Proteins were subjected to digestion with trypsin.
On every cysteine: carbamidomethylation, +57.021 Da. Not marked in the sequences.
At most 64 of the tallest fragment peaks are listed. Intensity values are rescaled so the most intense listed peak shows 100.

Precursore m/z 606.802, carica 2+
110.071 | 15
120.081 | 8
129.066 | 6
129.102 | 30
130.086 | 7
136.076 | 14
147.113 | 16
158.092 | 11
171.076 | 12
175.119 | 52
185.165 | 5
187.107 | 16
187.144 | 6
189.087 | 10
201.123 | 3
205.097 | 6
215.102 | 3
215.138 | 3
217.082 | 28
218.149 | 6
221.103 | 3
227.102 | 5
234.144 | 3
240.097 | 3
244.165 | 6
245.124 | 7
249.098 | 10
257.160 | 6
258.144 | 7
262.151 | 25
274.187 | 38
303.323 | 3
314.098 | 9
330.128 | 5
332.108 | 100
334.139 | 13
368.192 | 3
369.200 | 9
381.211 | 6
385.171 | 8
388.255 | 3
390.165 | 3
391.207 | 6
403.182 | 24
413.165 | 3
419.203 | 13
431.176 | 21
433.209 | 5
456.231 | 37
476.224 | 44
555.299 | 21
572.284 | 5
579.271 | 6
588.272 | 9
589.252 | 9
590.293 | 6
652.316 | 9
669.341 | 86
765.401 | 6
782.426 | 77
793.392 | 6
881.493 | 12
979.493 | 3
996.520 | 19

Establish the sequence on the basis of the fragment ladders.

With a charge of 2+, the precursor at m/z 606.802 amounts to 1211.589 Da as a neutral molecule.

y ions, from the C-terminus, starting at water plus a proton (19.018):
y1 175.119: +156.101 = R
y3 369.200: +194.081 = a gap (could be G + H, in either order)
y4 456.231: +87.031 = S
y5 555.299: +99.068 = V
y6 669.341: +114.042 = N
y7 782.426: +113.085 = L/I
y8 881.493: +99.067 = V
y9 996.520: +115.027 = D
Taking the last y ion from MH+ leaves 216.08 = a gap (could be D + T, or E + S, in either order)

b series read N-terminus first; origin at a proton (1.007):
b2 217.082: +216.075 = a gap (could be D + T, or E + S, in either order)
b3 332.108: +115.026 = D
b4 431.176: +99.068 = V

These steps get as far as [216.075]DVLNVS[194.081]R, leaving the gaps open. L is written for L/I.

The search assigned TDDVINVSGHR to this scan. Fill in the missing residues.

TD accounts for the 216.075 gap (calc. 216.075).
GH accounts for the 194.081 gap (calc. 194.080).
Whole peptide: calculated 1211.589 Da, measured 1211.589.

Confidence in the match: 0.99
Peak assignments: 175.119 (y(1)), 369.200 (y(3)), 456.231 (y(4)), 555.299 (y(5)), 669.341 (y(6)), 782.426 (y(7)), 881.493 (y(8)), 996.520 (y(9)), 217.082 (b(2)), 332.108 (b(3)), 431.176 (b(4)), 158.092 (y(1)-NH3), 652.316 (y(6)-NH3), 765.401 (y(7)-NH3), 979.493 (y(9)-NH3), 314.098 (b(3)-H2O), 413.165 (b(4)-H2O), 189.087 (a(2)), 403.182 (a(4)), 187.107 (internal VS), 215.102 (internal DV), 330.128 (internal DDV), 110.071 (imm H)